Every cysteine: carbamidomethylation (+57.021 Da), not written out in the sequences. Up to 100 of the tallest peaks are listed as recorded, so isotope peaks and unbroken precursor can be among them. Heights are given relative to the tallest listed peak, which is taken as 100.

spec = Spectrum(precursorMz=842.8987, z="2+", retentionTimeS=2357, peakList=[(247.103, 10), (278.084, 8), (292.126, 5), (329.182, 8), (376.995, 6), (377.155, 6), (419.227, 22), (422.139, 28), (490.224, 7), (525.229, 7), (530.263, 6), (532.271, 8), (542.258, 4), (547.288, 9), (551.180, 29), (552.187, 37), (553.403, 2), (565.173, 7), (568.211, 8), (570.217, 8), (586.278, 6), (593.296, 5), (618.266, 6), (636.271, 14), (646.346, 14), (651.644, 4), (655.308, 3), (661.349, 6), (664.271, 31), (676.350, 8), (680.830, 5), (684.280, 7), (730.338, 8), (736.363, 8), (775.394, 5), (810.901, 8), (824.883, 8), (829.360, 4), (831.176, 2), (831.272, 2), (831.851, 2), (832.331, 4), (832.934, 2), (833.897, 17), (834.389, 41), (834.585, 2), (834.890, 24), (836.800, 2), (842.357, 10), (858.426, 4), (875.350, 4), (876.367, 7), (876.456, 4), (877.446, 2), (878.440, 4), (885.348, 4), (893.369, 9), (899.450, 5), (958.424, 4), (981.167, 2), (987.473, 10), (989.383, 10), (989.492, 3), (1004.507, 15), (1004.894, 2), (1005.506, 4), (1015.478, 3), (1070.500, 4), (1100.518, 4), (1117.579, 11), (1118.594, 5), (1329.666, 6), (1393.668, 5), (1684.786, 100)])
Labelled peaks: 419.227 y4; 547.288 y5; 646.346 y6; 775.394 y7; 876.456 y8; 1004.507 y9; 1117.579 y10; 1393.668 y12; 292.126 b2; 568.211 b4; 530.263 y5-NH3; 858.426 y8-H2O; 987.473 y9-NH3; 1329.666 y12-CH4SO; 422.139 b3-NH3; 551.180 b4-NH3; 664.271 b5-NH3; 893.369 b7-NH3; 810.901 parent-CH4SO^2; 833.897 parent-H2O^2; 834.389 parent-NH3^2; 1684.786 parent; 834.890 parent-NH3^2 iso1; 1005.506 y9 iso1
Candidate peptides:
* QYM[Oxidation]EIQTEVQANSK [99%]
PTMs: oxidation on M3; Molecular formula: C70H113N19O27S; Monoisotopic mass: 1683.7774 Da; Intensity explained: 58%; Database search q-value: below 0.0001; Order taken from the database: Q1-Y2, M3-E4, A11-K14

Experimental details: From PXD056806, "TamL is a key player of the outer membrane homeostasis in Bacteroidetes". The sample under study is from Flavobacterium johnsoniae. Conditions of this sample: medium: CYE medium. The protease here was trypsin. Spectra from timsTOF Pro.